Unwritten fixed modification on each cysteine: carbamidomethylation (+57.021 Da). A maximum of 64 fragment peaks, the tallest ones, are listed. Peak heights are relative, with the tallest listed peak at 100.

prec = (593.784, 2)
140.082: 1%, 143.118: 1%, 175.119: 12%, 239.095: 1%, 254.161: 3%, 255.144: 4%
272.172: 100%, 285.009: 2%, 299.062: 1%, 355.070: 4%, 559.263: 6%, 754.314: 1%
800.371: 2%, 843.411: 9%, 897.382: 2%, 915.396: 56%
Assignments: y(1) at 175.12, y(2)-18 at 254.16, y(2)-17 at 255.14, y(2) at 272.17, int(DTWR) at 559.26, b(7) at 800.37, b(8)-18 at 897.38, b(8) at 915.40
Proposed sequence: GSPDTWRDPR
ID confidence: 90%
PTMs: none
Calculated monoisotopic mass: 1185.5527 Da
Matched intensity: 90%
Cleavages seen: 3 of 9
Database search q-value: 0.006
Protein: Catalase (katA, Q0RKZ4)
Location: 108-117
Measured neutral mass: 1185.553 Da

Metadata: Sample: Frankia alni ACN14a. Sample conditions: strain: ACN14a. The protease used was trypsin. Spectra from Q Exactive.